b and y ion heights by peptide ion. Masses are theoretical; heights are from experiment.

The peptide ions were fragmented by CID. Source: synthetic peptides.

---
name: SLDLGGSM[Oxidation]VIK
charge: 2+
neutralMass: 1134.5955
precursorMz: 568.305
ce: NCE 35
mass: [201.123,260.197,297.170,316.150,354.191,359.265,410.733,429.234,468.247,486.256,506.301,524.789,543.277,593.333,630.309,650.354,707.376,777.345,820.460,876.413,935.487,989.497,1048.571]
abundance: [15,4,1,40,1,3,1,20,16,15,4,1,5,7,2,29,100,2,24,6,57,23,1]
ion: ["b2","y2","y5^2","b3","y7^2","y3","y8^2","b4","y9^2","b5","y4","y10^2","b6","y5","b7","y6","y7","b8","y8","b9","y9","b10","y10"]

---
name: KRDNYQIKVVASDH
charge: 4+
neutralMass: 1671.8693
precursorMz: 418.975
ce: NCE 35
mass: [134.082,136.055,143.105,156.077,172.096,179.572,200.619,215.090,226.450,252.473,257.640,264.624,269.137,271.104,285.203,290.168,306.831,314.158,332.854,339.172,349.530,358.136,378.206,387.208,400.230,403.201,425.223,429.173,434.748,439.254,459.743,463.565,468.265,498.777,506.607,514.273,515.599,523.791,528.241,573.325,580.309,622.859,627.310,637.330,658.378,677.337,694.844,755.405,759.407,805.395,868.489,918.479,996.547,1046.574]
abundance: [1,6,2,25,1,1,7,4,2,1,1,18,1,6,1,1,1,14,2,12,2,32,10,8,38,12,5,100,25,5,15,1,4,16,17,3,23,67,57,34,6,4,26,13,2,3,1,2,1,3,1,6,1,1]
ion: ["b3^3","y2^2","b2^2","y1","b4^3","y3^2","b3^2","y4^2","b5^3","y7^3","b4^2","y5^2","b6^3","y2","b2","y8^3","b7^3","y6^2","y9^3","b5^2","b8^3","y3","y7^2","y10^3","b3","b6^2","y11^3","y4","y8^2","b11^3","b7^2","y12^3","b12^3","y9^2","b13^3","b4","y13^3","b8^2","y5","b9^2","y10^2","b10^2","y6","y11^2","b11^2","b5","y12^2","y7","b13^2","b6","y8","b7","y9","b8"]

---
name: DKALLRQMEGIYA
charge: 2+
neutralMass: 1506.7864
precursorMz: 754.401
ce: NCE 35
mass: [244.129,253.118,315.166,349.221,366.202,413.251,423.224,428.250,478.771,484.237,541.334,543.292,552.266,571.803,597.321,628.345,632.840,683.307,696.887,697.436,709.877,811.365,825.494,956.535,967.467,1080.551,1085.577,1142.599,1193.635,1255.683,1264.672,1418.746]
abundance: [1,9,1,1,1,1,2,3,2,1,9,9,3,15,2,76,1,4,30,30,100,2,5,12,10,8,18,6,6,25,8,1]
ion: ["b2","y2","b3","b6^2","y3","b7^2","y4","b4","b8^2","y8^2","b5","b9^2","y5","b10^2","y10^2","b11^2","y11^2","y6","y12^2","b6","b12^2","y7","b7","b8","y8","y9","b9","b10","y10","b11","y11","b12"]

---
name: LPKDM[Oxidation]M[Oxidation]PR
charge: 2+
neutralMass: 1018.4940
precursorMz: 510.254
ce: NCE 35
mass: [175.119,211.144,272.172,283.625,301.154,339.239,341.138,374.672,405.186,419.207,423.198,453.712,454.266,566.242,601.301,681.269,748.337,809.364,845.390,906.417]
abundance: [7,4,9,1,2,6,6,1,96,4,6,100,100,16,6,25,2,15,5,1]
ion: ["y1","b2","y2","y4^2","b5^2","b3","y5^2","b6^2","y6^2","y3","b7^2","y7^2","b4","y4","b5","y5","b6","y6","b7","y7"]

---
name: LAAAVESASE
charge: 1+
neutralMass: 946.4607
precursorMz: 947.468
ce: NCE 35
mass: [306.130,327.203,393.162,426.271,522.204,555.314,621.273,642.346,692.310,713.383,763.347,800.415,834.384]
abundance: [1,2,1,8,11,24,10,30,6,100,13,47,1]
ion: ["y3","b4","y4","b5","y5","b6","y6","b7","y7","b8","y8","b9","y9"]

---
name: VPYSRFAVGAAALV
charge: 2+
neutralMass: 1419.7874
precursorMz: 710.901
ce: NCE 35
mass: [231.170,302.207,360.192,373.245,411.219,444.282,447.224,487.793,489.264,501.303,524.782,531.309,560.301,595.819,600.372,603.325,612.840,652.362,661.367,671.409,750.393,818.477,821.430,920.499,974.578,977.520,1048.557,1061.610,1119.595,1190.632,1224.674,1303.716,1321.726]
abundance: [5,2,1,4,1,1,1,1,1,8,6,1,28,82,8,88,1,100,8,2,4,2,34,42,1,5,24,3,16,26,3,1,1]
ion: ["y2","y3","b3","y4","b7^2","y5","b4","y10^2","b9^2","y6","b10^2","y11^2","b11^2","b12^2","y7","b5","y12^2","b13^2","y13^2","y8","b6","y9","b7","b8","y10","b9","b10","y11","b11","b12","y12","b13","y13"]

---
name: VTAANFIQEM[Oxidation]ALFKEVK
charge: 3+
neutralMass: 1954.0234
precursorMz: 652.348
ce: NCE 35
mass: [188.116,201.123,246.181,252.163,272.160,343.198,375.224,382.239,417.758,457.241,491.276,503.319,555.797,604.309,619.826,676.368,717.393,749.902,763.471,806.924,834.508,842.442,855.432,877.961,904.966,928.485,974.494,981.544,1110.586,1121.530,1192.567,1238.645,1305.651,1351.729,1452.719,1612.840,1709.857]
abundance: [1,5,2,1,1,2,1,1,1,1,1,1,1,1,7,5,1,5,1,22,1,16,3,100,1,44,1,1,1,1,1,1,1,1,1,1,1]
ion: ["y3^2","b2","y2","y4^2","b3","b4","y3","y6^2","y7^2","b5","y8^2","y4","y9^2","b6","y10^2","y11^2","b7","y12^2","y6","y13^2","y7","y14^2","b15^2","y15^2","b16^2","y16^2","b9","y8","y9","b10","b11","y10","b12","y11","b13","y13","b15"]

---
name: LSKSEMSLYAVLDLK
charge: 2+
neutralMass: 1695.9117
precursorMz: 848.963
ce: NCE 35
mass: [260.197,329.218,375.224,382.186,411.242,416.250,488.308,511.300,520.260,545.293,576.820,587.376,605.313,641.342,658.413,676.333,719.368,748.905,763.365,775.910,792.421,821.477,876.450,934.561,1021.593,1039.513,1110.550,1152.633,1209.618,1281.676,1322.702,1368.708,1437.729,1496.803,1550.813,1583.835]
abundance: [20,9,17,1,1,8,37,2,1,17,3,28,9,2,45,39,7,100,23,18,38,73,25,34,76,24,26,58,38,32,20,86,50,10,11,1]
ion: ["y2","b3","y3","b7^2","y7^2","b4","y4","y9^2","b9^2","b5","y10^2","y5","b11^2","y11^2","y6","b6","b13^2","y13^2","b7","b14^2","y14^2","y7","b8","y8","y9","b9","b10","y10","b11","y11","b12","y12","b13","y13","b14","y14"]

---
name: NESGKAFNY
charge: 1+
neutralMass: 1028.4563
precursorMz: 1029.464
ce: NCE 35
mass: [296.124,331.125,388.146,443.193,514.230,516.241,587.278,642.325,699.346,734.347,786.378,848.390,915.421]
abundance: [2,4,7,2,3,33,63,18,42,100,86,78,13]
ion: ["y2","b3","b4","y3","y4","b5","b6","y5","y6","b7","y7","b8","y8"]

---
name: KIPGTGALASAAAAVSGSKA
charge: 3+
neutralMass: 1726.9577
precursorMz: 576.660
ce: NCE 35
mass: [170.123,218.150,225.121,242.186,249.158,305.182,310.174,313.187,339.239,362.203,369.729,381.211,396.261,405.248,449.235,460.246,484.282,495.764,497.308,519.801,552.306,554.330,555.319,587.825,590.838,616.336,619.341,625.367,640.372,666.859,683.888,690.378,695.370,712.399,738.451,743.897,755.915,761.415,800.439,809.488,819.962,832.452,896.520,919.484,967.557,990.521,1038.594,1109.631,1180.668,1279.737,1366.769,1423.790]
abundance: [1,3,1,1,2,1,1,1,1,9,2,1,1,4,18,4,15,1,2,24,1,5,27,1,23,1,4,3,32,1,37,4,1,10,5,7,55,3,8,3,100,1,1,1,1,1,2,1,1,1,1,1]
ion: ["b3^2","y2","y5^2","b2","b5^2","y3","y7^2","b7^2","b3","y4","b8^2","y9^2","b4","b9^2","y5","y11^2","b11^2","y12^2","b5","b12^2","y13^2","b6","b13^2","y14^2","b14^2","y15^2","y7","b7","b15^2","y16^2","b16^2","y8","y17^2","b17^2","b8","y18^2","b18^2","y9","y19^2","b9","b19^2","y10","b10","y11","b11","y12","b12","b13","b14","b15","b16","b17"]